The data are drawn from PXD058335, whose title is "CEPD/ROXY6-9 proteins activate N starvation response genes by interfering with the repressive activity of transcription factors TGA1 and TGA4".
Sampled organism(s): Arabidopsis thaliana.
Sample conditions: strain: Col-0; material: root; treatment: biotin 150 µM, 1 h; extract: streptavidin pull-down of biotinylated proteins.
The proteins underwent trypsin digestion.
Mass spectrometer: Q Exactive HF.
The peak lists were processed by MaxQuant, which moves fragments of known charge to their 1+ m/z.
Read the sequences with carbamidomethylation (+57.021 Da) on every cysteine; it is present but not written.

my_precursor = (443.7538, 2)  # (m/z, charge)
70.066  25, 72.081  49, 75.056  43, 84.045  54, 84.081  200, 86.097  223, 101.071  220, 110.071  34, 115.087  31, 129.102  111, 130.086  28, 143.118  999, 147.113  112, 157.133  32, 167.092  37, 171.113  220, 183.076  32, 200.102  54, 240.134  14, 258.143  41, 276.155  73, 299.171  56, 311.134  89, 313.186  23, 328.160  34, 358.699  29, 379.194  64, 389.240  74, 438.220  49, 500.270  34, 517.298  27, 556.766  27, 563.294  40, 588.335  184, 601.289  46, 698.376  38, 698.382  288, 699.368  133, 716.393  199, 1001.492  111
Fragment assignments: 147.11 is y(1) +K; 276.16 is y(2) +E; 389.24 is y(3) +L; 517.30 is y(4) +Q; 588.34 is y(5) +A; 716.39 is y(6) +Q; 358.70 is y(6)++; 171.11 is b(2) +GI; 299.17 is b(3) +Q; 129.10 is y(1)-H2O; 130.09 is y(1)-NH3; 258.14 is y(2)-H2O; 500.27 is y(4)-NH3; 698.38 is y(6)-H2O; 699.37 is y(6)-NH3; 143.12 is a(2); 200.10 is QA internal; 313.19 is IQA internal; 328.16 is QAQ internal; 84.05 is imm E-H2O; 84.08 is imm K-NH3; 86.10 is imm L/I; 101.07 is imm Q
Shortlist: {"GIQAQLEK": "very strong, 99%"}
Mods: none
Matched intensity: 82%
Bonds covered: 6 of 7
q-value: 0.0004